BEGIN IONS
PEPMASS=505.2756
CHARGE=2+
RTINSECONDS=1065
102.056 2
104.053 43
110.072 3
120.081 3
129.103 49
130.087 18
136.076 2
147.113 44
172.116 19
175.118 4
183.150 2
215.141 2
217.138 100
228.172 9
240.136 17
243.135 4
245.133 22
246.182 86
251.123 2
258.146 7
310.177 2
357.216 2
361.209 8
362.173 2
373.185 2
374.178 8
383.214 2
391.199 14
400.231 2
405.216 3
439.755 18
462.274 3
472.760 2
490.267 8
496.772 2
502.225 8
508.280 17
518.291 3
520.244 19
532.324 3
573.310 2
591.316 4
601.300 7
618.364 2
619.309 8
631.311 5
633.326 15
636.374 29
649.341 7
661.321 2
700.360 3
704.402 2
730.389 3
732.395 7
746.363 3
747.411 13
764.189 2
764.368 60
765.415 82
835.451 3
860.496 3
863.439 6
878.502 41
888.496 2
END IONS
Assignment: MLEKFDVK (confidence 99%)
Modifications: none | Elemental formula: C46H76N10O13S | Calculated monoisotopic mass: 1008.5314 Da | Cleavages seen: 7 of 7 | Source protein: Small ribosomal subunit protein uS9 (rpsI, Q728T3) | Location: 57-64 | Precursor neutral mass: 1008.537 Da
Annotated peaks: {"immonium E": 102.056, "immonium M": 104.053, "immonium F": 120.081, "y1-H2O": 129.103, "y1-NH3": 130.087, "y1": 147.113, "int. LE-CO": 215.141, "a2": 217.138, "y2-H2O": 228.172, "int. EK-H2O": 240.136, "int. LE": 243.135, "b2": 245.133, "y2": 246.182, "int. EK": 258.146, "y5-NH3 2+": 310.177, "y3": 361.209, "int. FDV": 362.173, "b3": 374.178, "y6 2+": 383.214, "int. KFD": 391.199, "int. EKF": 405.216, "y7 2+": 439.755, "y4-H2O": 490.267, "y4": 508.280, "int. EKFD": 520.244, "y5-H2O": 618.364, "y5": 636.374, "b5": 649.341, "b6-H2O": 746.363, "y6-H2O": 747.411, "b6": 764.368, "y6": 765.415, "y7-H2O": 860.496, "b7": 863.439, "y7": 878.502}

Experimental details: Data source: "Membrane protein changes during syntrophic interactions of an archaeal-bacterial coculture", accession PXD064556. The study's record names Nitratidesulfovibrio vulgaris str. Hildenborough and Methanococcus maripaludis S2. Experimental condition: material: whole cells; medium: CCMA medium, anaerobic, 37 °C; time: stationary phase. Digest: trypsin. Instrument: Orbitrap Exploris 480; fragmentation: HCD.